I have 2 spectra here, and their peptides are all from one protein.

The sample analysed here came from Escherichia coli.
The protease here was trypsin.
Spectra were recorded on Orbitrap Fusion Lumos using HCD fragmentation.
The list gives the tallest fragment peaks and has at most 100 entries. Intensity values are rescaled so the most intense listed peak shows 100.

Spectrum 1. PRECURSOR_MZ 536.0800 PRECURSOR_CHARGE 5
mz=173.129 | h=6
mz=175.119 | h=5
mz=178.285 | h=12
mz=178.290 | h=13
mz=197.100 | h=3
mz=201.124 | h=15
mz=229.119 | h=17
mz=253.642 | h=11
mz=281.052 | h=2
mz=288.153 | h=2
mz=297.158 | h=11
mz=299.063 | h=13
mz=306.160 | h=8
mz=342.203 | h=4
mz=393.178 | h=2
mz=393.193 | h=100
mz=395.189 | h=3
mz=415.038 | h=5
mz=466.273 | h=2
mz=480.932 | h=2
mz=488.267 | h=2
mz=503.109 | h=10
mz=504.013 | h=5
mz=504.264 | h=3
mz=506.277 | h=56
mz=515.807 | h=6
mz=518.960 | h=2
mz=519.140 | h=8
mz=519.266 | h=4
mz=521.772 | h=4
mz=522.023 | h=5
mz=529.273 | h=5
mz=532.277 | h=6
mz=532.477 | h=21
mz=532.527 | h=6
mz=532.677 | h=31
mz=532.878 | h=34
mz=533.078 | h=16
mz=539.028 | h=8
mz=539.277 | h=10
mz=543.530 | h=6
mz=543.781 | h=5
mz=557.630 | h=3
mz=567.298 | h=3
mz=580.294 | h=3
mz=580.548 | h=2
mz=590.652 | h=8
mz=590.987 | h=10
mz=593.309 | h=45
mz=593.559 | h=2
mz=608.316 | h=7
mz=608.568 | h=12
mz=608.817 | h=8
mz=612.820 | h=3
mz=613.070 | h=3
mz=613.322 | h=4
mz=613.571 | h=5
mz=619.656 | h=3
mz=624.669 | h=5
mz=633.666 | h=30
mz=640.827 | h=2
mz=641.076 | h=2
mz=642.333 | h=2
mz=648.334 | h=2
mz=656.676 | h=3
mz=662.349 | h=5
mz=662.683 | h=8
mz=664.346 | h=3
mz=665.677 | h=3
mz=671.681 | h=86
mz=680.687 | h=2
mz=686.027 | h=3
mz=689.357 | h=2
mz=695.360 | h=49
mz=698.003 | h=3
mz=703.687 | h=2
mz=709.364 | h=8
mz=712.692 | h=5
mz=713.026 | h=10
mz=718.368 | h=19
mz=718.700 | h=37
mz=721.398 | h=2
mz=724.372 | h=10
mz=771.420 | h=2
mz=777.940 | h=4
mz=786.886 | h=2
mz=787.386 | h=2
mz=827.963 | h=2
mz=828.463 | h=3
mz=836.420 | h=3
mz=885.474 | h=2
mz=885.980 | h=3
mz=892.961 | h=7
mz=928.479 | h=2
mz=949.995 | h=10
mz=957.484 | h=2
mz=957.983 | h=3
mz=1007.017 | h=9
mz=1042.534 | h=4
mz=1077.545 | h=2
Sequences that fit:
* VEIVKPQHVIC(cam)HLTDENASISMR, 0.99
Ions assigned:
175.119 y1
197.100 y3^2+
201.124 a2
229.119 b2
253.642 y4^2+
288.153 y5-H2O^2+
297.158 y5^2+
306.160 y2
342.203 b3
393.193 y3
466.273 b8^2+
480.932 b12^3+
488.267 y4-H2O
506.277 y4
515.807 b9^2+
532.477 p-H2O^5+
532.677 p-NH3^5+
532.878 p-NH3^5+ iso1
533.078 p-NH3^5+ iso2
590.652 b15^3+
590.987 b15^3+ iso1
593.309 y5
633.666 b16^3+
664.346 y6
671.681 b17^3+
695.360 b18^3+
724.372 b19^3+
827.963 b14^2+
828.463 b14^2+ iso1
885.474 b15^2+
885.980 b15^2+ iso1
949.995 b16^2+
1007.017 b17^2+
1042.534 b18^2+
1077.545 b19-NH3^2+

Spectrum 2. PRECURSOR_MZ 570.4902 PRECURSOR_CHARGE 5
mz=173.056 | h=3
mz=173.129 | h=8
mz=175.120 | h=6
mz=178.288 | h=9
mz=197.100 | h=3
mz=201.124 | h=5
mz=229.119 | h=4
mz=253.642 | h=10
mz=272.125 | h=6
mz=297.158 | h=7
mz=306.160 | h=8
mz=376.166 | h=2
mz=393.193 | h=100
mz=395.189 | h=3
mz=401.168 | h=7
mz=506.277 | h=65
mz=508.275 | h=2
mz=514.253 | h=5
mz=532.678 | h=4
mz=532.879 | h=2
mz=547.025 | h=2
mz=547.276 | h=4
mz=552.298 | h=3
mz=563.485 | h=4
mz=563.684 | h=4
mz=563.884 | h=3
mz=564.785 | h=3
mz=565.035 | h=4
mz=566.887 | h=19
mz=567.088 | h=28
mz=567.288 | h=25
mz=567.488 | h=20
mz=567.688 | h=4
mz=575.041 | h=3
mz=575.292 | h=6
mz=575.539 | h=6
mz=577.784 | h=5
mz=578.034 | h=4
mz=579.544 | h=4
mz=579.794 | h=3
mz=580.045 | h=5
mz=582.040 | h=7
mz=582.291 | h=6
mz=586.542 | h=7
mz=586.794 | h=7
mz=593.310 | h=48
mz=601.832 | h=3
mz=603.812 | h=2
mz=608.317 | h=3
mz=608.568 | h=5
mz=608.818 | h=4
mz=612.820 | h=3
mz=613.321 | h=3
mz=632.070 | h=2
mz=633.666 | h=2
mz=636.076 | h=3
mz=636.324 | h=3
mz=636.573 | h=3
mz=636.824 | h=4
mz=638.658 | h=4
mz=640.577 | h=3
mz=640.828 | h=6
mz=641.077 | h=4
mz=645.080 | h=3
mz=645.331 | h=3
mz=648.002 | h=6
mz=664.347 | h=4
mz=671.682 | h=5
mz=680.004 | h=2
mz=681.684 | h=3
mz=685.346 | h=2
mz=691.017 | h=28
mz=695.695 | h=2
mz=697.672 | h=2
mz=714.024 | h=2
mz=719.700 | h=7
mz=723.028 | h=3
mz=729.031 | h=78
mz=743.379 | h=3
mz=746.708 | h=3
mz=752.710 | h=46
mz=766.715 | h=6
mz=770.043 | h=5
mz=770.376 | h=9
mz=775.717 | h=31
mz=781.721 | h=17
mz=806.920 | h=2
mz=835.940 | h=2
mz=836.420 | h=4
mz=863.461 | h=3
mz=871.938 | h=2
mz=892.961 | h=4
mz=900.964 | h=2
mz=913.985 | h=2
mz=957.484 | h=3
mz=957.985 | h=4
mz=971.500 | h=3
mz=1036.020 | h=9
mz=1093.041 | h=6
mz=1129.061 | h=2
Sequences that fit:
* GDVEIVKPQHVIC(cam)HLTDENASISMR, 0.99
Ions assigned:
173.056 b2
173.129 internal SI-CO
175.120 y1
197.100 y3^2+
201.124 internal SI
229.119 internal VE
253.642 y4^2+
272.125 b3
297.158 y5^2+
306.160 y2
376.166 y3-NH3
393.193 y3
401.168 b4
506.277 y4
514.253 b5
552.298 b10^2+
566.887 p-H2O^5+
567.088 p-NH3^5+
567.288 p-NH3^5+ iso1
567.488 p-NH3^5+ iso2
567.688 p-NH3^5+ iso3
593.310 y5
601.832 b11^2+
613.321 b6
648.002 b17^3+
664.347 y6
691.017 b18^3+
729.031 b19^3+
752.710 b20^3+
781.721 b21^3+
806.920 b14^2+
863.461 b15^2+
913.985 b16^2+
971.500 b17^2+
1036.020 b18^2+
1093.041 b19^2+

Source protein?
DNA-directed RNA polymerase subunit alpha (rpoA, P0A7Z6).

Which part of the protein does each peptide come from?
GDVEIVKPQHVICHLTDENASISMR (119-143), VEIVKPQHVICHLTDENASISMR (121-143).

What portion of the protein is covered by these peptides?
8% (25 of 329 residues).